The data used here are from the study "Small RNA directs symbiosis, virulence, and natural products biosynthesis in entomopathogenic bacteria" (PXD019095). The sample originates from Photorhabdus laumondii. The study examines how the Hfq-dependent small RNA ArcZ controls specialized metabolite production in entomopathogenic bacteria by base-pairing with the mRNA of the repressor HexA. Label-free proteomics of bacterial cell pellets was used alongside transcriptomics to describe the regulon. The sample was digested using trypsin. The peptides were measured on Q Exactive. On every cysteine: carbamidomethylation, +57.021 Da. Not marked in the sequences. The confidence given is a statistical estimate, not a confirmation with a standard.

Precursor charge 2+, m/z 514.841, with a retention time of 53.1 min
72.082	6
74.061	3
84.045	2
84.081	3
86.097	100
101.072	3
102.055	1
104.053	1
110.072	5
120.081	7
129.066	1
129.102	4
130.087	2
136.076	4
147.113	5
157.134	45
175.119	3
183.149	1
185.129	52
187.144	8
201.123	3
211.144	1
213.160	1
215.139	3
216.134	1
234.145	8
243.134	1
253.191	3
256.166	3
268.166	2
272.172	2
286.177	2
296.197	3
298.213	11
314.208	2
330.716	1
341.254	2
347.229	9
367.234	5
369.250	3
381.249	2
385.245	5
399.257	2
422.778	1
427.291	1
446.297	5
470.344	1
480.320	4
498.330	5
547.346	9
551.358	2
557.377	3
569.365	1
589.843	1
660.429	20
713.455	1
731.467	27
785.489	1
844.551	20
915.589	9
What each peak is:
147.113: y1+ +K
234.145: y2+ +S
347.229: y3+ +I
446.297: y4+ +V
547.346: y5+ +T
660.429: y6+ +L
330.716: y6++
731.467: y7+ +A
844.551: y8+ +L
422.778: y8++
915.589: y9+ +A
185.129: b2+ +LA
298.213: b3+ +L
369.250: b4+ +A
129.102: y1-H2O+
130.087: y1-NH3+
216.134: y2-H2O+
713.455: y7-H2O+
157.134: a2+
341.254: a4+
187.144: int. LT-CO
201.123: int. TV
213.160: int. VI
215.139: int. LT
256.166: int. ALA
268.166: int. ALT-H2O
286.177: int. ALT
296.197: int. LTV-H2O
314.208: int. LTV
385.245: int. ALTV
399.257: int. LALT
427.291: int. LTVI
72.082: imm. V
74.061: imm. T
84.081: imm. K-NH3
86.097: imm. L/I
ID: LALALTVISK
Reliability: high, 99%
Also possible: none in contention
Formula: C48H89N11O13
Protein match: PTS mannitol transporter subunit IIA (cmtB, A0A6L9JJ96)
Organism: Photorhabdus laumondii
Order not fixed by the main ion series: none